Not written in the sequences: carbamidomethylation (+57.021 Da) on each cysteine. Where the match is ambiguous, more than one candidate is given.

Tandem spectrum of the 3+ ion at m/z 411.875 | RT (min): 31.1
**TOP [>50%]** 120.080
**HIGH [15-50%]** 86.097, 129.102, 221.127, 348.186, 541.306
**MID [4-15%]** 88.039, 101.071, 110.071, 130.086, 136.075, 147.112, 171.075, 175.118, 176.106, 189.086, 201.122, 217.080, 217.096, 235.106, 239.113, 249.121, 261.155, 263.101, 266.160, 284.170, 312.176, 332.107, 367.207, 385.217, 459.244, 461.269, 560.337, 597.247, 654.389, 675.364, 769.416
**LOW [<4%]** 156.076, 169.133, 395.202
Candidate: TFTDDLGVTHK (near certain, 99%)
Modified residues: none; Elemental formula: C54H84N14O19; Monoisotopic mass: 1232.6037 Da; Bond coverage: 7 of 10; Protein's organism: Phaeodactylum tricornutum; Precursor neutral mass: 1232.603 Da
Fragment matches:
  86.097 imm(L/I)
  88.039 imm(D)
  110.071 imm(H)
  120.080 imm(F)
  129.102 y1-H2O
  130.086 y1-NH3
  147.112 y1
  189.086 internal TD-CO
  201.122 internal VT
  217.080 internal TD
  221.127 a2
  239.113 internal TH
  249.121 b2
  266.160 y2-H2O
  284.170 y2
  332.107 internal TDD
  367.207 y3-H2O
  385.217 y3
  395.202 internal GVTH
  541.306 y5
  654.389 y6
  769.416 y7

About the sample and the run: The sample was obtained from Phaeodactylum tricornutum. Recorded for this sample: material: cells. Proteins were subjected to digestion with trypsin. Tandem mass spectra were obtained on Q Exactive Plus.